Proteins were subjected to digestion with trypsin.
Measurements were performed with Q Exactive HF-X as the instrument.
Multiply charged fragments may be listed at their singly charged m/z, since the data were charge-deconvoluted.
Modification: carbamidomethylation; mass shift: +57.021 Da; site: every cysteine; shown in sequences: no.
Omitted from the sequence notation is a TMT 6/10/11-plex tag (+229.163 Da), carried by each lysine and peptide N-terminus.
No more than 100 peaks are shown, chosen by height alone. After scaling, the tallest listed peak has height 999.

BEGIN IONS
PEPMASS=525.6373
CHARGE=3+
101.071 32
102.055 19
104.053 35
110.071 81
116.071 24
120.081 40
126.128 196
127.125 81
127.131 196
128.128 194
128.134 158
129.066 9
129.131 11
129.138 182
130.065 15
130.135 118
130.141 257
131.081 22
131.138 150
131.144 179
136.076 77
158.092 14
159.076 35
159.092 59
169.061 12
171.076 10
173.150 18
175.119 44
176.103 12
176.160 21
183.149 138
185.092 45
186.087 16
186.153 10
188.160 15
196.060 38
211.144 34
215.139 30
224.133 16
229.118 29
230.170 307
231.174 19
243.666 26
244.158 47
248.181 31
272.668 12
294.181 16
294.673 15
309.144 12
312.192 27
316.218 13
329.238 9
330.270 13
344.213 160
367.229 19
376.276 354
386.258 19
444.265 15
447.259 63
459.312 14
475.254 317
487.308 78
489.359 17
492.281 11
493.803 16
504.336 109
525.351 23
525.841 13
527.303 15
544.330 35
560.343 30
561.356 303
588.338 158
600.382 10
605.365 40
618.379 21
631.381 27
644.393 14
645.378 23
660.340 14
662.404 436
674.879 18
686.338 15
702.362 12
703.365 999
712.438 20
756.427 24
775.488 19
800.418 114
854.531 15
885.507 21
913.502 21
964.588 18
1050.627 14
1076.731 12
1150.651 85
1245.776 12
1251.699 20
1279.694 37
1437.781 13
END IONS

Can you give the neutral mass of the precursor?
1573.890 Da, from (m/z − 1.00728) × 3.

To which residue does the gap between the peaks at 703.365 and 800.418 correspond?
Measured gap 97.053 versus residue mass 97.053: a match to proline (P).

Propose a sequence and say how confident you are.
NMLDPITGQK
Posterior probability: 99%

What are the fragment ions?
376.28 -> y1; 504.34 -> y2; 561.36 -> y3; 662.40 -> y4; 775.49 -> y5; 344.21 -> b1; 475.25 -> b2; 588.34 -> b3; 703.37 -> b4; 800.42 -> b5; 913.50 -> b6; 487.31 -> y2-17; 244.16 -> y2-17^2; 544.33 -> y3-17; 272.67 -> y3-17^2; 644.39 -> y4-18; 645.38 -> y4-17; 854.53 -> y6-18; 686.34 -> b4-17; 316.22 -> a1; 447.26 -> a2; 560.34 -> a3; 885.51 -> a6; 131.08 -> internal TG-28; 158.09 -> internal GQ-28; 159.08 -> internal TG; 183.15 -> internal PI-28; 186.09 -> internal GQ; 211.14 -> internal PI; 215.14 -> internal IT; 229.12 -> internal LD; 294.18 -> internal PIT-18; 312.19 -> internal PIT; 101.07 -> Imm-Q; 104.05 -> Imm-M; 230.17 -> whole tag; 126.13 -> reporter ion; 127.13 -> reporter ion; 127.13 -> reporter ion; 128.13 -> reporter ion; 128.13 -> reporter ion; 129.13 -> reporter ion; 129.14 -> reporter ion; 130.14 -> reporter ion; 130.14 -> reporter ion; 131.14 -> reporter ion; 131.14 -> reporter ion; 231.17 -> whole tag+i

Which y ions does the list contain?
y1, y2, y3, y4 and y5.